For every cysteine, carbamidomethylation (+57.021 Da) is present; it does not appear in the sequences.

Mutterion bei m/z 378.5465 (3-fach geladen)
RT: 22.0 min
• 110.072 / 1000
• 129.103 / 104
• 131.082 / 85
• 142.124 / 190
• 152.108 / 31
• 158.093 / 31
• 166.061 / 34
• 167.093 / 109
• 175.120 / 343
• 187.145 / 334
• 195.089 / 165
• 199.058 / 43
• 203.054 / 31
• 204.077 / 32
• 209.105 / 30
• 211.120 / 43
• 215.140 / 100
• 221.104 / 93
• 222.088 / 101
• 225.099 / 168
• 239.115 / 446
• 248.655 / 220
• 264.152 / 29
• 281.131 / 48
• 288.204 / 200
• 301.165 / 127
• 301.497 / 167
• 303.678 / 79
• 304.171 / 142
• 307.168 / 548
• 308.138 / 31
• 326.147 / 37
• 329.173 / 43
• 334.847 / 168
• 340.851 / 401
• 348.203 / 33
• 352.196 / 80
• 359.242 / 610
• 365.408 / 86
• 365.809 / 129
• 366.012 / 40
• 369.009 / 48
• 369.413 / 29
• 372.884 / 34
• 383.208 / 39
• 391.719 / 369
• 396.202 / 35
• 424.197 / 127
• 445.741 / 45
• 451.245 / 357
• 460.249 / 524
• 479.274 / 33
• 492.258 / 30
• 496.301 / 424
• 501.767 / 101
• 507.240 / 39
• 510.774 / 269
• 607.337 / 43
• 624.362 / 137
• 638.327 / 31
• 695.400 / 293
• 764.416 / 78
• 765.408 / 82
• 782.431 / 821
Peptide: ITHSAQHALR (confidence 99%)
Monoisotopic mass: 1132.6101 Da | Error: +6.6 ppm | Matched intensity: 81% | Stretches of unproven order: none
Fragment annotation: 110.072 is immonium H | 158.093 is y1-17 | 175.120 is y1 | 187.145 is a2 | 209.105 is internal HA | 211.120 is internal TH-28 | 215.140 is b2 | 221.104 is internal TH-18 | 225.099 is internal HS | 239.115 is internal TH | 248.655 is y4^2 | 288.204 is y2 | 304.171 is y5-17^2 | 307.168 is y8^3 | 308.138 is internal THS-18 | 326.147 is internal THS | 340.851 is y9^3 | 348.203 is y6^2 | 352.196 is b3 | 359.242 is y3 | 383.208 is y7-17^2 | 391.719 is y7^2 | 424.197 is internal HSAQ | 451.245 is y8-18^2 | 460.249 is y8^2 | 479.274 is y4-17 | 492.258 is b5-18 | 496.301 is y4 | 501.767 is y9-18^2 | 510.774 is y9^2 | 607.337 is y5-17 | 624.362 is y5 | 638.327 is b6 | 695.400 is y6 | 764.416 is y7-18 | 765.408 is y7-17 | 782.431 is y7

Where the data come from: Species: Homo sapiens. Fragmentation by HCD.